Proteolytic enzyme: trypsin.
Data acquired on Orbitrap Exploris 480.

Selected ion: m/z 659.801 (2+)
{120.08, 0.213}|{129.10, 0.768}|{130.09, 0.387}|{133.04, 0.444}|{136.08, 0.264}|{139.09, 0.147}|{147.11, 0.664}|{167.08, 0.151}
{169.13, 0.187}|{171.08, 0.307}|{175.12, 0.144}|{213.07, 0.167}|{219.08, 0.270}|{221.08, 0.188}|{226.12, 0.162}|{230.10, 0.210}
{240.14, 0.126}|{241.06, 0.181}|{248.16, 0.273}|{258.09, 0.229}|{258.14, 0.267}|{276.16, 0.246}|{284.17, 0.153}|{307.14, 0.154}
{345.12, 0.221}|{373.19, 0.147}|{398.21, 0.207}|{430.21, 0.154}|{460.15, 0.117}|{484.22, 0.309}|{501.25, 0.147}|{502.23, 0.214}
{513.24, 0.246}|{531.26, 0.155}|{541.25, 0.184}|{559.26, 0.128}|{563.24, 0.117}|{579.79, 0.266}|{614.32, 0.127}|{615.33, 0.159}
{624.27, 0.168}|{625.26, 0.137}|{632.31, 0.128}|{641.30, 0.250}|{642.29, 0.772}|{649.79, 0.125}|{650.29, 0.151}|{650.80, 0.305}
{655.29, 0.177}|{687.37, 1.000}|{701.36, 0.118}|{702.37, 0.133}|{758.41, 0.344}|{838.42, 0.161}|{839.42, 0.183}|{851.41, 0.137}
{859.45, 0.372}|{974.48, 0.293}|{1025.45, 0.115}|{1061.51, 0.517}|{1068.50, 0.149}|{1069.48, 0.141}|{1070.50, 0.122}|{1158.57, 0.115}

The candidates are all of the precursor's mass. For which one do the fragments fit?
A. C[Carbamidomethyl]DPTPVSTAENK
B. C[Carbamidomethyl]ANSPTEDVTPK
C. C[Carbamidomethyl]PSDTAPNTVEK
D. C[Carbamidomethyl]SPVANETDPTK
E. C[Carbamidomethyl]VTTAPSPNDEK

The peptide is C[Carbamidomethyl]PSDTAPNTVEK (C). Looking at matched b and y ions, we get 3 for A, 3 for B, 13 for C, 6 for D and 4 for E.

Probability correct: 99%
Marked peaks: y1 at 147.11; y2 at 276.16; y6 at 687.37; y7 at 758.41; y8 at 859.45; y9 at 974.48; y10 at 1061.51; y10^2 at 531.26; y11 at 1158.57; y11^2 at 579.79; b2 at 258.09; b3 at 345.12; b4 at 460.15; y1-H2O at 129.10; y1-NH3 at 130.09; y2-H2O at 258.14; b10-H2O at 1025.45; a1 at 133.04; a2 at 230.10; precursor-H2O^2 at 650.80